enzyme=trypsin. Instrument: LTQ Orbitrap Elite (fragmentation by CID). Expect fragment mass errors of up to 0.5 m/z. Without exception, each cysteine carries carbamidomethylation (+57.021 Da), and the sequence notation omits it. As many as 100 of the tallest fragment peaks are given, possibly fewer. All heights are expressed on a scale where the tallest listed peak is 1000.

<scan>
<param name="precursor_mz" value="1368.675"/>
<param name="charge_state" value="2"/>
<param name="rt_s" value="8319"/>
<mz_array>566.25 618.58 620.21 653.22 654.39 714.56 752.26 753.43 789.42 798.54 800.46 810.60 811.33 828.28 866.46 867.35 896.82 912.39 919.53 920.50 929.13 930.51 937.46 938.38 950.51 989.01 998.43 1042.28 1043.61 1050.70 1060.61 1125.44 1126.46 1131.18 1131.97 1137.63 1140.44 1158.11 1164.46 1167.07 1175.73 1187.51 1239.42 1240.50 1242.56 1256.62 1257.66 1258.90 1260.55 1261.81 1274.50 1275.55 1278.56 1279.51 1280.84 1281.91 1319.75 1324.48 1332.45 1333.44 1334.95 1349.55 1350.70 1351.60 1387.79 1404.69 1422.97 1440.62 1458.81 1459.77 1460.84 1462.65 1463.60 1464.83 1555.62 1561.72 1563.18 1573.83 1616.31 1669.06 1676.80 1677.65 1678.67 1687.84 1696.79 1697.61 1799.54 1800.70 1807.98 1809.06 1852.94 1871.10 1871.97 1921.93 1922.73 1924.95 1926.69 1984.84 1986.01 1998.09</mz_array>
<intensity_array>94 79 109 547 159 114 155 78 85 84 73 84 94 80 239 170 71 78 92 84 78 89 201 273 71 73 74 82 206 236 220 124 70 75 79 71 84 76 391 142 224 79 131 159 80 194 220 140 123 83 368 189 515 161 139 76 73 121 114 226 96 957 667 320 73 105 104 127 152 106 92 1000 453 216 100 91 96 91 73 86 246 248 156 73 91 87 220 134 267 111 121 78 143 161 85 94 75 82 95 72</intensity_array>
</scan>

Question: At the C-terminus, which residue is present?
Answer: Lysine (K)

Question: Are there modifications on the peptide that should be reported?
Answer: No, none.

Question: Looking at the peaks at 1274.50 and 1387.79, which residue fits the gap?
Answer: Peak-to-peak difference 113.29; matches leucine or isoleucine (L/I), residue mass 113.08.

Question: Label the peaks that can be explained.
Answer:
y5: 566.25
y6 +S: 653.22
y7 +V: 752.26
y8 +N: 866.46
y9 +A: 937.46
y10 +L: 1050.70
y11 +N: 1164.46
y12 +N: 1278.56
y13 +A: 1349.55
y14 +I: 1462.65
y15 +V: 1561.72
y16 +D: 1676.80
y17 +M: 1807.98
y18 +N: 1921.93
b9: 929.13
b10 +M: 1060.61
b12 +DV: 1274.50
b13 +I: 1387.79
b14 +A: 1458.81
b19: 1984.84
y12-H2O: 1260.55
y21-H2O++: 1131.18
b9-NH3: 912.39
b10-H2O: 1042.28
b12-H2O: 1256.62
b12-NH3: 1257.66
b14-H2O: 1440.62
b15-NH3: 1555.62
b18-H2O: 1852.94
y22++ or b11: 1175.73
y6 isotope: 654.39
y7 isotope: 753.43
y8 isotope: 867.35
b12 isotope: 1275.55
y12 isotope: 1279.51
y13 isotope: 1350.70
b14 isotope: 1459.77
y14 isotope: 1463.60
y16 isotope: 1677.65
y17 isotope: 1809.06
y18 isotope: 1922.73
b19 isotope: 1986.01

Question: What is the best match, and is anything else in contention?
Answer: TGLDAQQTNMDVIANNLANVSTNGFK 99%

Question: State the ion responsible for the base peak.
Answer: The peak at m/z 1462.65 is y14: the last 14 residues (IANNLANVSTNGFK), charge 1+.

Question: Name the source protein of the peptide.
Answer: Flagellar basal-body rod protein FlgG (flgG, P0ABX7), residues 10 to 35.

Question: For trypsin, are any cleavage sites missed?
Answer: None present.